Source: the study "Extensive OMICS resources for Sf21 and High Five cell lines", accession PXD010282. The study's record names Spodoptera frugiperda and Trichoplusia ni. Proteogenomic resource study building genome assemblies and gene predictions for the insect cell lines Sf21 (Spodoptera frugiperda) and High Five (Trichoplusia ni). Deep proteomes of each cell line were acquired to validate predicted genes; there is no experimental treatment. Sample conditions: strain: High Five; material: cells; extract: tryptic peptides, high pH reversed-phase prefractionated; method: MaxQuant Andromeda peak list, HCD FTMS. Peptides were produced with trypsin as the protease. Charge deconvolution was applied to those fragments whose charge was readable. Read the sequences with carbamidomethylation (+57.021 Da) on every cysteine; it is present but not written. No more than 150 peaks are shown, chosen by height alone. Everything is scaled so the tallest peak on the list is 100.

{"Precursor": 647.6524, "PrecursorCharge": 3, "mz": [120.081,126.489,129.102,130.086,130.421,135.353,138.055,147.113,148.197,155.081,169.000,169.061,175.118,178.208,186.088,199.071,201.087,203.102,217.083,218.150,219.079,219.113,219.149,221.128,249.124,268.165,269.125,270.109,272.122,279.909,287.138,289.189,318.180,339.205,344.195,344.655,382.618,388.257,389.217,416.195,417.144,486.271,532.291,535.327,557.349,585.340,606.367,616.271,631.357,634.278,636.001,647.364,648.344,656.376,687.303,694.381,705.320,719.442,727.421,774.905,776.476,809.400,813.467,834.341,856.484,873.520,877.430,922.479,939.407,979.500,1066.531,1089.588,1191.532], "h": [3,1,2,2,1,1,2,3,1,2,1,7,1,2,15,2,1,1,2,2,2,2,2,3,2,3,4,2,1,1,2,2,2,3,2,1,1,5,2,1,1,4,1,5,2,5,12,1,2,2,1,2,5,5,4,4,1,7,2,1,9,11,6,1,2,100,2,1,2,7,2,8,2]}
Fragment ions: y1 (147.113), y2 (218.150), y3 (289.189), y4 (388.257), y5 (535.327), y5++ (268.165), y6 (606.367), y7 (719.442), y8 (776.476), y9 (873.520), y11 (1089.588), b2 (186.088), b3 (287.138), b6 (634.278), b7 (705.320), b9 (939.407), y1-H2O (129.102), y1-NH3 (130.086), y9-NH3 (856.484), b2-NH3 (169.061), b3-H2O (269.125), b3-NH3 (270.109), b4-H2O (416.195), b6-H2O (616.271), b7-H2O (687.303), b8-H2O (834.341), PG internal (155.081), SE-H2O internal (199.071), AE internal (201.087), SE internal (217.083), AM[Oxidation] internal (219.079), FA internal (219.113), TF-CO internal (221.128), TF internal (249.124), AEA internal (272.122), AFV internal (318.180), PGLA internal (339.205), GLAF internal (389.217), PGLAF internal (486.271), PGLAFV internal (585.340), F immonium (120.081)
Proposed peptide: GQTFAEAM[Oxidation]SEPGLAFVAAK - very strong
Mods: oxidation on M8; Error: +0.2 ppm; Share of listed intensity explained: 76%; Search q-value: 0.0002